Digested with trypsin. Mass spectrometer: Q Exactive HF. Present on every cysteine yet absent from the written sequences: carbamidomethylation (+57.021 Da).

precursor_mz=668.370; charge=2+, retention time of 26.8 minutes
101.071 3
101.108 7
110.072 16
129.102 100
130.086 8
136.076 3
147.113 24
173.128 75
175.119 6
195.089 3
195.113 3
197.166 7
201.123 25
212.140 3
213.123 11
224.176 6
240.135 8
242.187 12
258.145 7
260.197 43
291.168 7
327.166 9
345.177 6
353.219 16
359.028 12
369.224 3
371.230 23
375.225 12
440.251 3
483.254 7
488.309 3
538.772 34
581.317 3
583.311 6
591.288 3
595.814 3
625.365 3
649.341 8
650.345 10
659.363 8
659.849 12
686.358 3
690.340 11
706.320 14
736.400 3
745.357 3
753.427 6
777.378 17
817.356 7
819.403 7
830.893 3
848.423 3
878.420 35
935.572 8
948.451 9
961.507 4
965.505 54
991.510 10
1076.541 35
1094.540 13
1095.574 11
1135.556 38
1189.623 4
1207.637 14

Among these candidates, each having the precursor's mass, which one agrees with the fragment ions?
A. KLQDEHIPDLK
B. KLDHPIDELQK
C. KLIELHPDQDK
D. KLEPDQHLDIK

Final answer: D, KLEPDQHLDIK. Matched b and y ion counts: 10 for A, 5 for B, 5 for C and 18 for D.

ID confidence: 0.99
Matched peaks: {"129.102": "y1-H2O", "965.505": "y8", "260.197": "y2", "1076.541": "b9", "538.772": "b9++", "147.113": "y1", "371.230": "b3", "110.072": "H immonium", "353.219": "b3-H2O", "706.320": "internal PDQHLD", "1207.637": "y10", "1094.540": "y9", "375.225": "y3", "242.187": "b2", "659.849": "prec-NH3++", "130.086": "y1-NH3", "659.363": "prec-H2O++", "101.108": "a1", "483.254": "y8++", "224.176": "b2-H2O", "583.311": "b5", "753.427": "y6", "961.507": "b8", "1189.623": "b10", "488.309": "y4", "848.423": "b7", "736.400": "y6-NH3", "591.288": "internal PDQHL", "101.071": "Q immonium", "625.365": "y5", "595.814": "y10-NH3++"}
Likely interfering peptide: TVGSITSGDQVSGK, 2+, precursor 668.34. Ions: b2 201.123, b3 258.145, y3 291.168, b4 345.177, y7 690.340, y8 777.378, y9 878.420, y10 991.510, y12 1135.556